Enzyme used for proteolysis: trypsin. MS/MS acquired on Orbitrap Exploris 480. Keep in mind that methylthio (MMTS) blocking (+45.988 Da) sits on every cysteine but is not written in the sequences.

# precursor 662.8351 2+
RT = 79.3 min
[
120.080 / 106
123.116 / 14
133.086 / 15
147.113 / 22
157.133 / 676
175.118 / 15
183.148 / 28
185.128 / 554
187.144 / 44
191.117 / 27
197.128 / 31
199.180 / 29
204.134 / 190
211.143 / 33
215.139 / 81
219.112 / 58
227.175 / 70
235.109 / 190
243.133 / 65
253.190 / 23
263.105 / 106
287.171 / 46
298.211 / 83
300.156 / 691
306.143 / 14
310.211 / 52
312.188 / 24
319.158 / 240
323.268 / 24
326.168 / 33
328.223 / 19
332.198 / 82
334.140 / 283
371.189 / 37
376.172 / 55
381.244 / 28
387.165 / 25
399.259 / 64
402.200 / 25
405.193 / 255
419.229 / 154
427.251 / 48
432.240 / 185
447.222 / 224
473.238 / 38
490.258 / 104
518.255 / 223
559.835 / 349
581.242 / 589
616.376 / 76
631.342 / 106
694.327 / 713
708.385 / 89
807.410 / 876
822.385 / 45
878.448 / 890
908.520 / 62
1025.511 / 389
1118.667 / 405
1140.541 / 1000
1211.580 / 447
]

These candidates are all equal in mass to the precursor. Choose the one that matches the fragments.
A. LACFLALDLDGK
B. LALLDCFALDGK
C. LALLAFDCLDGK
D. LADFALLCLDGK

D. Totals of matched b and y ions: 7 for A, 9 for B, 9 for C and 16 for D.

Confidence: very high, 99%
Assigned peaks: 147.113 is y1, 204.134 is y2, 319.158 is y3, 432.240 is y4, 581.242 is y5, 694.327 is y6, 807.410 is y7, 878.448 is y8, 1025.511 is y9, 1140.541 is y10, 1211.580 is y11, 185.128 is b2, 300.156 is b3, 447.222 is b4, 518.255 is b5, 631.342 is b6, 157.133 is a2, 419.229 is a4, 191.117 is int(FA-CO), 199.180 is int(LL-CO), 219.112 is int(FA), 227.175 is int(LL), 298.211 is int(ALL), 332.198 is int(FAL), 334.140 is int(ADF), 376.172 is int(LLC), 120.080 is immonium F